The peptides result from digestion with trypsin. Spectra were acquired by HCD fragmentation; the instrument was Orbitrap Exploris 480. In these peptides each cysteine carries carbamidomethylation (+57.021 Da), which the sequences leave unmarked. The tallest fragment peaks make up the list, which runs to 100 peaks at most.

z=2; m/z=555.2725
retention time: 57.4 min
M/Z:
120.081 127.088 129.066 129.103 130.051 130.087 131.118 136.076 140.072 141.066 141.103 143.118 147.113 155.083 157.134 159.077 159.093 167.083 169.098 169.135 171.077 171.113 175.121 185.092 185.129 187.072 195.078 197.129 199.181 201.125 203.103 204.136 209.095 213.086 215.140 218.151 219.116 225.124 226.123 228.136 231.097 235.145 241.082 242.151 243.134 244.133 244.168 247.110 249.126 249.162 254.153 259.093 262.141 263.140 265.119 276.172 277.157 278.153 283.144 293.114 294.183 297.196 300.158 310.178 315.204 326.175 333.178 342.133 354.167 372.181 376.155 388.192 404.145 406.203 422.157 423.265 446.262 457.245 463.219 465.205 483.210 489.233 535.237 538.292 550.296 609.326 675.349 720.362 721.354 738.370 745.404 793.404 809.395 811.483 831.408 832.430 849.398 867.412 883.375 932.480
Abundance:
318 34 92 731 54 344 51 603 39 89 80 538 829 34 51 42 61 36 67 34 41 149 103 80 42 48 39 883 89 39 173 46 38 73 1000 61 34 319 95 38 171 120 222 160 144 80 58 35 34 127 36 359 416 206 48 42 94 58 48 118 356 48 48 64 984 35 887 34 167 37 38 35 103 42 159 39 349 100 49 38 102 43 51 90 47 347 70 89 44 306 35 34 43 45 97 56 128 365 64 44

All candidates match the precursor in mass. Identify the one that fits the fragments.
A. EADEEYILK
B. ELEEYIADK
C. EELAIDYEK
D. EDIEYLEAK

Candidate B. Count of matched b and y ions: 1 for A, 9 for B, 4 for C and 2 for D.

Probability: 0.99
Peak annotations: 215.140: a2 | 333.178: y3 | 147.113: y1 | 129.103: y1-H2O | 136.076: immonium Y | 262.141: y2 | 867.412: y7 | 259.093: internal-EE | 446.262: y4 | 609.326: y5 | 130.087: y1-NH3 | 225.124: b2-H2O | 738.370: y6 | 241.082: internal-EE-H2O | 231.097: internal-EE-CO | 354.167: b3-H2O | 422.157: internal-EEY | 243.134: b2 | 849.398: y7-H2O | 249.162: internal-YI-CO | 293.114: internal-EY | 404.145: internal-EEY-H2O | 483.210: b4-H2O | 277.157: internal-YI | 720.362: y6-H2O | 157.134: internal-IA-CO | 463.219: internal-YIAD | 265.119: internal-EY-CO | 300.158: internal-IAD | 187.072: internal-AD | 159.077: internal-AD-CO | 185.129: internal-IA | 372.181: b3